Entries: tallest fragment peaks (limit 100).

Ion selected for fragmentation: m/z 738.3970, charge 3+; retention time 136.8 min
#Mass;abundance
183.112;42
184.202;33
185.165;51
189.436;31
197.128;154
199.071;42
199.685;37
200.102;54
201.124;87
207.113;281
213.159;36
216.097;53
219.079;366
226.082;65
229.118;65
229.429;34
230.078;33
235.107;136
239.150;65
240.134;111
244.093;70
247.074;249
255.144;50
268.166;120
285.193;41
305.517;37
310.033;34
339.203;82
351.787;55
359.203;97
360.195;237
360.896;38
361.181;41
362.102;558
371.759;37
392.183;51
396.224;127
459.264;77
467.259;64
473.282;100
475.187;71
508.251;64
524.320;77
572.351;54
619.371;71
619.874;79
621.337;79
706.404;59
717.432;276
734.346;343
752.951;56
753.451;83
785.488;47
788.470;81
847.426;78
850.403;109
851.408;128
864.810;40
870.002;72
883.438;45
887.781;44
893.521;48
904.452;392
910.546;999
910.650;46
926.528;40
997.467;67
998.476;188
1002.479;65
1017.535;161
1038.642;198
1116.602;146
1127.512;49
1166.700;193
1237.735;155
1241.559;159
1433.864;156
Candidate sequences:
  DMDLYAAPVAQKPLQVALNR (98%)
Modified residues: none
Molecular formula: C98H161N27O29S
Matched intensity: 58%
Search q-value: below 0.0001
Source protein: 2-succinyl-5-enolpyruvyl-6-hydroxy-3-cyclohexene-1-carboxylate synthase (menD, Q8KBE8)
Residues: 410-429
Species: Chlorobaculum tepidum
Residues the ladder does not order: D1-M2, P8-V9, P13-Q15, A17-R20
What each peak is: 197.128 internal-PV, 200.102 internal-AQ, 201.124 internal-DL-CO, 207.113 internal-YA-CO, 219.079 a2, 229.118 internal-DL, 235.107 internal-YA, 240.134 internal-AAP, 247.074 b2, 268.166 internal-APV, 339.203 internal-PLQ, 362.102 b3, 392.183 internal-DLY, 396.224 internal-PVAQ, 473.282 y4, 475.187 b4, 524.320 internal-PVAQK, 572.351 y5, 619.371 y11^2, 619.874 y11^2 isotope, 717.432 y13^2, 752.951 y14^2, 753.451 y14^2 isotope, 788.470 y15^2, 870.002 y16^2, 893.521 y8-NH3, 910.546 y8, 1038.642 y9, 1166.700 y10, 1237.735 y11, 1433.864 y13
Likely also present: VLM[Oxidation]VLGIPYDSPR/2 at m/z 738.40, with 213.159 b2, 359.203 y3, 360.195 b3, 459.264 b4, 734.346 y6, 847.426 y7, 904.452 y8, 1017.535 y9, 1116.602 y10

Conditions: The sample was obtained from Chlorobaculum tepidum TLS. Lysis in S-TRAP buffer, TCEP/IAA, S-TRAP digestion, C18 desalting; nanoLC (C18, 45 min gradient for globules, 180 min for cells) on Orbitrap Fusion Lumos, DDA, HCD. Experimental condition: material: whole cell lysate; time: 20 hours post incubation. Digestion of the proteins employed trypsin. Which fragmentation method? HCD.